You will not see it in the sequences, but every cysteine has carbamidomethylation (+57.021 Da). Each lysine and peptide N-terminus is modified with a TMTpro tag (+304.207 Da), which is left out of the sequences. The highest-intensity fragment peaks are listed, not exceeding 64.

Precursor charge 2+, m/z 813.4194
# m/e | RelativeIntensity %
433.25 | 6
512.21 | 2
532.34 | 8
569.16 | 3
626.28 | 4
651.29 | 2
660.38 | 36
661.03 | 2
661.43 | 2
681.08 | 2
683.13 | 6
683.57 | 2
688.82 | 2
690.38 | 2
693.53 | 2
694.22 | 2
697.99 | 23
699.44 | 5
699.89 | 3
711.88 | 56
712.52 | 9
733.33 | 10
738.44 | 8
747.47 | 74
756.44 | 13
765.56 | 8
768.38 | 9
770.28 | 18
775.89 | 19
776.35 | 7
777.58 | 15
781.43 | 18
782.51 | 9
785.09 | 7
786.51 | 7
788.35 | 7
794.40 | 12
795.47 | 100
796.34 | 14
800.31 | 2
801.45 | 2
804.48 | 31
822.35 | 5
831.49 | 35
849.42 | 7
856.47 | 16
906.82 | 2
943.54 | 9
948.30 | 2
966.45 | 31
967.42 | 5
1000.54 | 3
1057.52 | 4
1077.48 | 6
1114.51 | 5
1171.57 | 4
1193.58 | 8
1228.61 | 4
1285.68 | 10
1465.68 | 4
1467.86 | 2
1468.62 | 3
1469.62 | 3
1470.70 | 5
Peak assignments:
* 512.21 = y7
* 569.16 = y8 +G
* 626.28 = y9 +G
* 683.13 = y10 +G
* 770.28 = y11 +S
* 966.45 = y13 +PV
* 1193.58 = y15 +VQ
* 433.25 = b1 +Q
* 532.34 = b2 +V
* 660.38 = b3 +Q
* 856.47 = b5 +PV
* 943.54 = b6 +S
* 1000.54 = b7 +G
* 1057.52 = b8 +G
* 1114.51 = b9 +G
* 1171.57 = b10 +G
* 1228.61 = b11 +G
* 1285.68 = b12 +G
* 711.88 = b13++ +H
* 747.47 = b14++ +A
* 775.89 = b15++ +G
* 1077.48 = y14-NH3
* 738.44 = b14-H2O++
* 1465.68 = a14
* 804.48 = parent-H2O++
* 967.42 = y13 isotope
Call: QVQPVSGGGGGGHAGG
Certainty: firm, 99%
PTMs: only the fixed ones | Molecular formula: C61[13C]7H109N21[15N]2O23 | Monoisotopic mass: 1624.8242 Da | Precursor error: +0.0 ppm | Matched intensity: 51% | Bond coverage: 14 of 15 | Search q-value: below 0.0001 | Organism: Streptomyces formicae

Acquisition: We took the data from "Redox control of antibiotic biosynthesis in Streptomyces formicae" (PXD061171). The analysed material came from Streptomyces formicae. The protein sample was treated with trypsin for digestion. Mass spectrometer: Orbitrap Eclipse. Fragmentation method: CID. The fragment scans are low resolution (about ±0.5 m/z).